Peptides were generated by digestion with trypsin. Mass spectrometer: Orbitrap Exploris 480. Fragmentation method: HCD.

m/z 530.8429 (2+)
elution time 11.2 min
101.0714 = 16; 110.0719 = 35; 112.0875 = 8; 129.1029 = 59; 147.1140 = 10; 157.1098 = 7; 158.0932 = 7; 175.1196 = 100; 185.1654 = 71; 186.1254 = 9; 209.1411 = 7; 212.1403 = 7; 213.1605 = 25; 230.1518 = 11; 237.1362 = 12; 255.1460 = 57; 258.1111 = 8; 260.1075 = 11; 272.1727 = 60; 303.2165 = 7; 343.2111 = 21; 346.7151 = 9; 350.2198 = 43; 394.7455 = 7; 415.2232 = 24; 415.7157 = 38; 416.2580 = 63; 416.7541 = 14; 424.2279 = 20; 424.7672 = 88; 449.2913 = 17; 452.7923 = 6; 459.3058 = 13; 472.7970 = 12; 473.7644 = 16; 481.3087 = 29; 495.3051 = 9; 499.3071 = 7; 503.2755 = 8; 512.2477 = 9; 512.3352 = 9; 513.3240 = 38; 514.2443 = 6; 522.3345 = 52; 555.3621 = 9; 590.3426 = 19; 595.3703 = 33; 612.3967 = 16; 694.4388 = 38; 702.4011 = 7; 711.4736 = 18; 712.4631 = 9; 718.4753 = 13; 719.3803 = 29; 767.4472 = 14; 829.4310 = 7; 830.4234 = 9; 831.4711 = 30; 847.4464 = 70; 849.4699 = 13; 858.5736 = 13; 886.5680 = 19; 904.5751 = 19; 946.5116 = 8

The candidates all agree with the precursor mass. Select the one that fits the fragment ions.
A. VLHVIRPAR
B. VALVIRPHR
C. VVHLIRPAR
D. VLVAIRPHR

Option A. Matched b and y ions stand at 12 for A, 3 for B, 8 for C and 5 for D.

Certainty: confident
Peak assignments:
mz,ion
110.0719,imm(H)
112.0875,imm(R-17)
157.1098,y1-18
158.0932,y1-17
175.1196,y1
185.1654,a2
209.1411,int HV-28
213.1605,b2
237.1362,int HV
343.2111,y3
350.2198,b3
416.2580,y7-17^2
424.7672,y7^2
449.2913,b4
472.7970,y8-17^2
481.3087,y8^2
499.3071,y4
522.3345,prec-17^2
595.3703,y5-17
612.3967,y5
694.4388,y6-17
711.4736,y6
718.4753,b6
858.5736,a8
886.5680,b8